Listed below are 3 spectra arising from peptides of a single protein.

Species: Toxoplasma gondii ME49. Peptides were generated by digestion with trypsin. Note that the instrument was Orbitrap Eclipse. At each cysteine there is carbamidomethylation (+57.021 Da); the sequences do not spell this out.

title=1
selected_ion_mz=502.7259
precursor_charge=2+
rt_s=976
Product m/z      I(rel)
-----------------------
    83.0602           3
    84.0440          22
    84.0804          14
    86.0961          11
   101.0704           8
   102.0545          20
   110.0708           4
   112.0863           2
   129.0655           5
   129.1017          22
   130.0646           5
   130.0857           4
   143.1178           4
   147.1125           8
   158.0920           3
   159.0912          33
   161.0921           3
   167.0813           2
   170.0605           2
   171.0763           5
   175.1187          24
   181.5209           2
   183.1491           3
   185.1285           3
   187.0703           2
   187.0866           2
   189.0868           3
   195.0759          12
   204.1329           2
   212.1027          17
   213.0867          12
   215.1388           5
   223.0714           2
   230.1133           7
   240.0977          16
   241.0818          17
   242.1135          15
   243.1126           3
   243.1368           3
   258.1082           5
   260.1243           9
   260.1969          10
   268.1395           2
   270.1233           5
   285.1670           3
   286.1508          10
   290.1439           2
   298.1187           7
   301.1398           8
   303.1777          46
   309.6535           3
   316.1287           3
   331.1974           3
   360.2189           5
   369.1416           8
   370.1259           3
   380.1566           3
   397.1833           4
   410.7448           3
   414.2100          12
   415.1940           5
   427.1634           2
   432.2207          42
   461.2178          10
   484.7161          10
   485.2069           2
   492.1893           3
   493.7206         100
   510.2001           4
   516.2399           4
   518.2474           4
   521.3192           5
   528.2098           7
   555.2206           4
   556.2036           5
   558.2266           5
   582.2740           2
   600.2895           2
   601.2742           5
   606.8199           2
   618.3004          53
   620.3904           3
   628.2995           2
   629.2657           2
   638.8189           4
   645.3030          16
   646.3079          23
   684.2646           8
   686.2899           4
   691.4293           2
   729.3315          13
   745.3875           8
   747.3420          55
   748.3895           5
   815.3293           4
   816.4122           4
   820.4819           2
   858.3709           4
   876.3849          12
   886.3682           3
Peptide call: QEEWEQR, 0.99
What each peak is:
* 84.0440 = immonium E-H2O
* 101.0704 = a1
* 102.0545 = immonium E
* 112.0863 = immonium R-NH3
* 158.0920 = y1-NH3
* 159.0912 = immonium W
* 175.1187 = y1
* 230.1133 = a2
* 240.0977 = b2-H2O
* 241.0818 = b2-NH3
* 258.1082 = b2
* 285.1670 = y2-H2O
* 286.1508 = y2-NH3
* 298.1187 = internal EW-H2O
* 301.1398 = y4-NH3 2+
* 303.1777 = y2
* 309.6535 = y4 2+
* 316.1287 = internal EW
* 369.1416 = b3-H2O
* 370.1259 = b3-NH3
* 414.2100 = y3-H2O
* 415.1940 = y3-NH3
* 432.2207 = y3
* 493.7206 = prec-H2O 2+
* 555.2206 = b4-H2O
* 556.2036 = b4-NH3
* 600.2895 = y4-H2O
* 601.2742 = y4-NH3
* 618.3004 = y4
* 684.2646 = b5-H2O
* 729.3315 = y5-H2O
* 747.3420 = y5
* 858.3709 = y6-H2O
* 876.3849 = y6

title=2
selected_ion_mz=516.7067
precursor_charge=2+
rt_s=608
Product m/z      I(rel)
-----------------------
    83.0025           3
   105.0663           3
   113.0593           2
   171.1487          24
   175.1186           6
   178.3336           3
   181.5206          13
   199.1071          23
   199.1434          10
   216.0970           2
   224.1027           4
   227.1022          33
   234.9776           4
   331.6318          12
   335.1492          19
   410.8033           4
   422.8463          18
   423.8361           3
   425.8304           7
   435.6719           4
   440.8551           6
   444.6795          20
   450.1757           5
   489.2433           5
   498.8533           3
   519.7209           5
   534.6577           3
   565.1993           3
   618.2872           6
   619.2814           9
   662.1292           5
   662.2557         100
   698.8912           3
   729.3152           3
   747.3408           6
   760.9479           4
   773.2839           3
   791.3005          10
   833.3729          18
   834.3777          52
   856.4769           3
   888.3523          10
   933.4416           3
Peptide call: GSPEPDDCR, 0.99
What each peak is:
* 175.1186 = y1
* 199.1071 = internal PE-CO
* 224.1027 = b3-H2O
* 227.1022 = internal PE
* 331.6318 = y5 2+
* 335.1492 = y2
* 435.6719 = y7-H2O 2+
* 444.6795 = y7 2+
* 450.1757 = y3
* 565.1993 = y4
* 662.2557 = y5
* 773.2839 = y6-H2O
* 791.3005 = y6
* 888.3523 = y7

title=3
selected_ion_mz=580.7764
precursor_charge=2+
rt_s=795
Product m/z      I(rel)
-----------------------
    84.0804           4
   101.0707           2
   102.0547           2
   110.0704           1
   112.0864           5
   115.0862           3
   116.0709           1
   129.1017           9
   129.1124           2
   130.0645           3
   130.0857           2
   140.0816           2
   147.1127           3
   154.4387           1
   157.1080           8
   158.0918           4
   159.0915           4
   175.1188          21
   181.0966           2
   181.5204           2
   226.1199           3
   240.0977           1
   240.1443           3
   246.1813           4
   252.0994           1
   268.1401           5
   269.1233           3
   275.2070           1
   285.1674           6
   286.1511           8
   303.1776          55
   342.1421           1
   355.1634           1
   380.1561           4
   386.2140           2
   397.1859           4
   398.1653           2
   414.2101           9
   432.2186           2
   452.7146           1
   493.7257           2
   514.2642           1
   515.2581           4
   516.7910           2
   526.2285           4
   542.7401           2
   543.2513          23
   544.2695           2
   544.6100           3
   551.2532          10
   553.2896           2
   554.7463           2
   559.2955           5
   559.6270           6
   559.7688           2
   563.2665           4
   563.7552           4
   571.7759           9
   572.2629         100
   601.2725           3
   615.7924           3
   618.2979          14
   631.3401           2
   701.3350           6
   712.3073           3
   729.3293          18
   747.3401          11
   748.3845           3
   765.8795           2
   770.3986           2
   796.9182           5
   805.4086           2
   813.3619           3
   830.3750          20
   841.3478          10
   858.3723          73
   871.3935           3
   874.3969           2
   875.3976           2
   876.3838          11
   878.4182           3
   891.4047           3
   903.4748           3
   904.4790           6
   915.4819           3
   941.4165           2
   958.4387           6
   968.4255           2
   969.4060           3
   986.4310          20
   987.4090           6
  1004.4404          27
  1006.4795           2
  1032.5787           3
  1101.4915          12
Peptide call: RQEEWEQR, 0.99
What each peak is:
* 101.0707 = immonium Q
* 102.0547 = immonium E
* 112.0864 = immonium R-NH3
* 129.1124 = a1
* 157.1080 = y1-H2O
* 158.0918 = y1-NH3
* 159.0915 = immonium W
* 175.1188 = y1
* 268.1401 = b2-NH3
* 285.1674 = b2
* 286.1511 = y2-NH3
* 303.1776 = y2
* 386.2140 = a3
* 397.1859 = b3-NH3
* 414.2101 = b3
* 432.2186 = y3
* 515.2581 = a4
* 526.2285 = b4-NH3
* 543.2513 = b4
* 572.2629 = prec-NH3 2+
* 601.2725 = y4-NH3
* 618.2979 = y4
* 701.3350 = a5
* 712.3073 = b5-NH3
* 729.3293 = b5
* 747.3401 = y5
* 830.3750 = a6
* 841.3478 = b6-NH3
* 858.3723 = b6
* 876.3838 = y6
* 958.4387 = a7
* 968.4255 = b7-H2O
* 969.4060 = b7-NH3
* 986.4310 = b7
* 987.4090 = y7-NH3
* 1004.4404 = y7

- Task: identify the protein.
  Rhoptry protein ROP13 (ROP13, A0A125YIL1).

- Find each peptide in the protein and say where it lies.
  RQEEWEQR (102-109), QEEWEQR (103-109), GSPEPDDCR (161-169).

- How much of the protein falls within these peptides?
  17 of the 400 residues, or 4%.